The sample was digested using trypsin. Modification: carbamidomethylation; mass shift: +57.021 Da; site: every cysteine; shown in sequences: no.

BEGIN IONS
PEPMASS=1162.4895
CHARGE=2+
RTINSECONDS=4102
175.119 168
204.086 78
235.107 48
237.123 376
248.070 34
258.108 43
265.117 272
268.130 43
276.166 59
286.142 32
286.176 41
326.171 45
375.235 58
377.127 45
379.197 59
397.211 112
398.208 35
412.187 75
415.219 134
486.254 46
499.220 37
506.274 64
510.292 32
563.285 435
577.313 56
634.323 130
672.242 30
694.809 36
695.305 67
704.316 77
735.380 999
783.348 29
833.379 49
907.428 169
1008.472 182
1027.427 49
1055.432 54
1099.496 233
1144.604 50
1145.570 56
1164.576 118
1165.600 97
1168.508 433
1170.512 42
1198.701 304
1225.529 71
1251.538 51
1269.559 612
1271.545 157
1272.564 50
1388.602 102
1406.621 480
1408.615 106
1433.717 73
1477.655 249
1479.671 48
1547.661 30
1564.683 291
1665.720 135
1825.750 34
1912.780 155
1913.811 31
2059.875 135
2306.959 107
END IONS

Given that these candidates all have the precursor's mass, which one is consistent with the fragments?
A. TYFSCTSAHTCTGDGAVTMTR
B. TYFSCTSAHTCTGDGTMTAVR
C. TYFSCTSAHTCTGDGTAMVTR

The answer is C.

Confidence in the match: near certain
Fragment assignments: 175.12: y1, 235.11: FS internal, 237.12: a2, 248.07: SC internal, 265.12: b2, 276.17: y2, 375.24: y3, 412.19: b3, 499.22: b4, 506.27: y4, 577.31: y5, 694.81: y13-18(2+), 695.31: y13-17(2+), 735.38: y7, 833.38: y16(2+), 907.43: y9, 1008.47: y10, 1027.43: a9, 1055.43: b9, 1168.51: y11, 1251.54: y12-18, 1269.56: y12, 1388.60: y13-18, 1406.62: y13, 1477.66: y14, 1547.66: y15-17, 1564.68: y15, 1665.72: y16, 1825.75: y17, 1912.78: y18, 2059.88: y19